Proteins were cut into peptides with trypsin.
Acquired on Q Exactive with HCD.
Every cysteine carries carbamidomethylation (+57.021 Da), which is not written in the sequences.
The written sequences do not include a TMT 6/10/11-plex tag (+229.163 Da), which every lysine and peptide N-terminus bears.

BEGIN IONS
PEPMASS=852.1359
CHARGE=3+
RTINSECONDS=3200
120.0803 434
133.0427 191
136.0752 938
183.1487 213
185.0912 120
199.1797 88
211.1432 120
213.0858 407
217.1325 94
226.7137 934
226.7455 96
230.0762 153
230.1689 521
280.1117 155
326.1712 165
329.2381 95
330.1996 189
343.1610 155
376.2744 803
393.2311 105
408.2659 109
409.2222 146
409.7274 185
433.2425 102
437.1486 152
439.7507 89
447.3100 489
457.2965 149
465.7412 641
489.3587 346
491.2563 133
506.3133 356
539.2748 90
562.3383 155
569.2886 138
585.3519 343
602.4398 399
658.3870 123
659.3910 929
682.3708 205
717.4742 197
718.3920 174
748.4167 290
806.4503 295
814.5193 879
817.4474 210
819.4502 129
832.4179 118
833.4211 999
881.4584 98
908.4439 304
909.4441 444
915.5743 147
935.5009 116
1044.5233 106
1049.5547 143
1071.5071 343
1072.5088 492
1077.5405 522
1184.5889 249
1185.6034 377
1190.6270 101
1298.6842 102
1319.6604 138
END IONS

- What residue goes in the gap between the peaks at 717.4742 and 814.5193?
  A residue mass of 97.0528, that of proline (P), matches the observed gap of 97.0451.

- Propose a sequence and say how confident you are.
  VQQYCYLLNDLTPDLLK - 0.99

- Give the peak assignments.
  y(1) 376.2744
y(2) 489.3587
y(3) 602.4398
y(4) 717.4742
y(5) 814.5193
y(6) 915.5743
y(15)++ 1049.5547
b(1) 329.2381
b(2) 457.2965
b(3) 585.3519
b(4) 748.4167
b(5) 908.4439
b(6) 1071.5071
b(7) 1184.5889
y(7)-NH3++ 506.3133
PDL internal 326.1712
LND internal 343.1610
immonium C(cam) 133.0427
immonium Y 136.0752
cleaved tag 230.1689